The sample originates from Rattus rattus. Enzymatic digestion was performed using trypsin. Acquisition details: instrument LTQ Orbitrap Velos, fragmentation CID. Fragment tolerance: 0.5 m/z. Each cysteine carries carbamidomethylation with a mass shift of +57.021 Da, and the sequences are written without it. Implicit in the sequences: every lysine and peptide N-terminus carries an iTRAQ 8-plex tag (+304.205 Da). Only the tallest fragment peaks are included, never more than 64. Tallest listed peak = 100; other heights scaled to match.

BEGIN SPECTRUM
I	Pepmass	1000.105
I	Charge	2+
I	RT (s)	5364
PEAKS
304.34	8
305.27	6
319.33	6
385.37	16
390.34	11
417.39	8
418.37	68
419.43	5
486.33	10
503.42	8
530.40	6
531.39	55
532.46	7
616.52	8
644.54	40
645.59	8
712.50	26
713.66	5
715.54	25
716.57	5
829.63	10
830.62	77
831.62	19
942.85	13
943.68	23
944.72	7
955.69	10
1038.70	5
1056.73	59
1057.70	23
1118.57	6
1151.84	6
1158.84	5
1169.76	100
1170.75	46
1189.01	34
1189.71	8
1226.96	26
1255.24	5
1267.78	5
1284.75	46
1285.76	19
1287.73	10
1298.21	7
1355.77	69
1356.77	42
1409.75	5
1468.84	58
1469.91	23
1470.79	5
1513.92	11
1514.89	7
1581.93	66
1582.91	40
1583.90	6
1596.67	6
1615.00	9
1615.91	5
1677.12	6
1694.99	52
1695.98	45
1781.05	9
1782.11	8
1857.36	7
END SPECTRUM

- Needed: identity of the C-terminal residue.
  Arginine, symbol R.

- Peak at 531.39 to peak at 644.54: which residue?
  The spacing comes out at 113.15. That corresponds to leucine or isoleucine (L/I), residue mass 113.08.

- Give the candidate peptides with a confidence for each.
  1) LLLADLGGTELLTPLR | very strong

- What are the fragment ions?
  y11 (1169.76); b5 (830.62); y13 (1355.77); b1 (418.37); y15 (1581.93); y10 (1056.73); y14 (1468.84); b2 (531.39); y11 isotope (1170.75); y12 (1284.75); y13 isotope (1356.77); b3 (644.54); y15 isotope (1582.91); y6 (712.50); b4 (715.54); b8 (1057.70); b6 (943.68); y14 isotope (1469.91); y12 isotope (1285.76); b5 isotope (831.62); y3 (385.37); b12 (1513.92); a1 (390.34); y4 (486.33); b10 (1287.73); b13 (1615.00); a3 (616.52); b3 isotope (645.59); a2 (503.42); b2 isotope (532.46); b12 isotope (1514.89); b6 isotope (944.72); y11-18 (1151.84); b1 isotope (419.43); b13 isotope (1615.91); b9 (1158.84); b4 isotope (716.57); y12-17 (1267.78); y6 isotope (713.66); y10-18 (1038.70)

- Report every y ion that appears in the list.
  y3, y4, y6, y10, y11, y12, y13, y14 and y15.

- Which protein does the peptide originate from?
  von Willebrand factor A domain-containing protein 5A (Vwa5al1, D4A1U8, Rattus norvegicus), residues 476 to 491.

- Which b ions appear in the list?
  b1, b2, b3, b4, b5, b6, b8, b9, b10, b12 and b13.